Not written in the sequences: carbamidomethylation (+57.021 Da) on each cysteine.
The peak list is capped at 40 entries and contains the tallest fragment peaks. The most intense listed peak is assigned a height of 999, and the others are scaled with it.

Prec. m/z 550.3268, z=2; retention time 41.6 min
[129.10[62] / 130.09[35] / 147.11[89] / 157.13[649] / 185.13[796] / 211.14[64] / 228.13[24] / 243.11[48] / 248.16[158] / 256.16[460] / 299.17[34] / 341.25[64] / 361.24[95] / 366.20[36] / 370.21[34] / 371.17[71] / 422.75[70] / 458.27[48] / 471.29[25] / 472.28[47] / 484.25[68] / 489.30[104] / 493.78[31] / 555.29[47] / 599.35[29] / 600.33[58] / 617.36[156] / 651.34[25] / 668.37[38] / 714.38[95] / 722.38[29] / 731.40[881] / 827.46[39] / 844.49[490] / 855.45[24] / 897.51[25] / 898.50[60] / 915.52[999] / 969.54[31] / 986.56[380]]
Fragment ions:
ion	m/z
y1+	147.11
y2+	248.16
y3+	361.24
y4+	489.30
y5+	617.36
y6+	731.40
y6++	366.20
y7+	844.49
y7++	422.75
y8+	915.52
y8++	458.27
y9+	986.56
y9++	493.78
b2+	185.13
b3+	256.16
y1-H2O+	129.10
y1-NH3+	130.09
y4-H2O+	471.29
y4-NH3+	472.28
y5-H2O+	599.35
y5-NH3+	600.33
y6-NH3+	714.38
y7-NH3+	827.46
y8-H2O+	897.51
y8-NH3+	898.50
y9-NH3+	969.54
b7-NH3+	722.38
a2+	157.13
int. LN	228.13
int. NQ	243.11
int. ALN	299.17
int. QQL	370.21
int. NQQ	371.17
int. LNQQ	484.25
Candidates, best first:
1. LAALNQQLTK, probability 99%
Backbone bonds with an ion: 9 of 9
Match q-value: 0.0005

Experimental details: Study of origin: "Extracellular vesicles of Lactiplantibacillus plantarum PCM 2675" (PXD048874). EVs from cells on MRS agar by differential centrifugation; 20 µg protein in SDS Tris buffer, sonicated, TCA precipitated, Trypsin/Lys-C digested; nanoLC (UltiMate 3000) with Q Exactive HF, data-dependent MS/MS. Sample details: organism: Lactiplantibacillus plantarum; strain: PCM 2675; material: extracellular vesicles; medium: MRS agar. Enzyme used for proteolysis: trypsin. Mass spectrometer used: Q Exactive HF.